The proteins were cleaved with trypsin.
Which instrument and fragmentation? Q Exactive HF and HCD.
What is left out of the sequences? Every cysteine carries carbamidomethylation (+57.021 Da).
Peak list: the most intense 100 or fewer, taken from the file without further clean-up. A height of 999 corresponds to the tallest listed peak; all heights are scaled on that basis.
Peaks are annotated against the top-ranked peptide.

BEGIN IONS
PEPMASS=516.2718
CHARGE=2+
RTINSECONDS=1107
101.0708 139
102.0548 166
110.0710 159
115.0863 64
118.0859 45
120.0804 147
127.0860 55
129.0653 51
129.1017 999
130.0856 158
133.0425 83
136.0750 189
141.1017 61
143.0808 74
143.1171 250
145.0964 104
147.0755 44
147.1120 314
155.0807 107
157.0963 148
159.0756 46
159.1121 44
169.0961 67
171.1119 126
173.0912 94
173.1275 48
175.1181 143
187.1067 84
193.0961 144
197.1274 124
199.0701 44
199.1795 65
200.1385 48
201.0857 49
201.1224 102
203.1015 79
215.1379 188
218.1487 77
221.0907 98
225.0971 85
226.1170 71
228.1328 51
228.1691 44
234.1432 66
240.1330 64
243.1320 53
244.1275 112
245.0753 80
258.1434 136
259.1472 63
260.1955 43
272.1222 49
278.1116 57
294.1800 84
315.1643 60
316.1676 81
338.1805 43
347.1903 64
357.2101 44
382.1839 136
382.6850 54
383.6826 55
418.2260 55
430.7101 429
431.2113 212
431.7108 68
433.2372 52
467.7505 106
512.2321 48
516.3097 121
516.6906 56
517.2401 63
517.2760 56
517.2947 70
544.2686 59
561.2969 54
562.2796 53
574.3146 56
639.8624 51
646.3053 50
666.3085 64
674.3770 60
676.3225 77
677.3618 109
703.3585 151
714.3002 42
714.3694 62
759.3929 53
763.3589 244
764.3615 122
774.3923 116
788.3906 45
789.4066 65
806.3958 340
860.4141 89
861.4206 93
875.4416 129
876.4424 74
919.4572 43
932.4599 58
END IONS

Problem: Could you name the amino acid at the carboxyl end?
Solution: Lysine, K.

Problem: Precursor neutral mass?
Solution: 1030.529 Da, obtained as 2 × (m/z − 1.00728).

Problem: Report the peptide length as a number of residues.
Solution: Peptide length = 10 residues.

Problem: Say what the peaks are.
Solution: 102.0548 -> immonium E, 129.1017 -> a2, 130.0856 -> y1-NH3, 147.1120 -> y1, 157.0963 -> b2, 240.1330 -> b3-H2O, 258.1434 -> b3, 347.1903 -> y3, 574.3146 -> y5, 703.3585 -> y6, 774.3923 -> y7, 875.4416 -> y8, 876.4424 -> y8 M+1

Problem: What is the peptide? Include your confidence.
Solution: GVTAENLAEK 95%; or GVTAENLEAK 5%